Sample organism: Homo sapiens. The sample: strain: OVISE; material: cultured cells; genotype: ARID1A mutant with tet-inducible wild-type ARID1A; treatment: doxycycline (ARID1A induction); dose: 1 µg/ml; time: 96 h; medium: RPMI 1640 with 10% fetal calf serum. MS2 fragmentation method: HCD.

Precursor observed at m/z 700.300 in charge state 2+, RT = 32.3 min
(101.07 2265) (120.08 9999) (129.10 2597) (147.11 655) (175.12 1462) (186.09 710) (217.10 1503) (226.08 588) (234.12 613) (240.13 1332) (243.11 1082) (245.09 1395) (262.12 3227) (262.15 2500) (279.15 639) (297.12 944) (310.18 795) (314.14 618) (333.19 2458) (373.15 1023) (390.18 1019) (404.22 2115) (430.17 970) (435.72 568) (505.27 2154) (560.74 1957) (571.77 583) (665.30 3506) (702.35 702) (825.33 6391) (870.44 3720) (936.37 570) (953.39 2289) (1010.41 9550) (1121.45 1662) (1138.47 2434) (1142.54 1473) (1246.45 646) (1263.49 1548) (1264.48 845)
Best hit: FNQGQC(+57.02)C(+57.02)TAASR
Chance of being right: 0.99
Modified residues: carbamidomethylation on C6 and carbamidomethylation on C7
Formula: C54H86N20O20S2
Calculated mass: 1398.5769 Da
Explained intensity: 76%
Source protein: Retinaldehyde dehydrogenase 3 (ALDH1A3, P47895)
Protein positions: 308-319
Taxon: Homo sapiens
Observed mass: 1398.585 Da
Residues the ladder does not order: F1-N2
What each peak is: 175.12 y1, 262.15 y2, 333.19 y3, 404.22 y4, 505.27 y5, 665.30 y6, 825.33 y7, 953.39 y8, 1010.41 y9, 1138.47 y10, 262.12 b2, 390.18 b3, 936.37 y8-NH3, 1121.45 y10-NH3, 560.74 y10-H2O 2+, 245.09 b2-NH3, 373.15 b3-NH3, 430.17 b4-NH3, 234.12 a2, 186.09 int QG, 243.11 int NQ, 314.14 int QGQ, 101.07 imm(Q), 120.08 imm(F)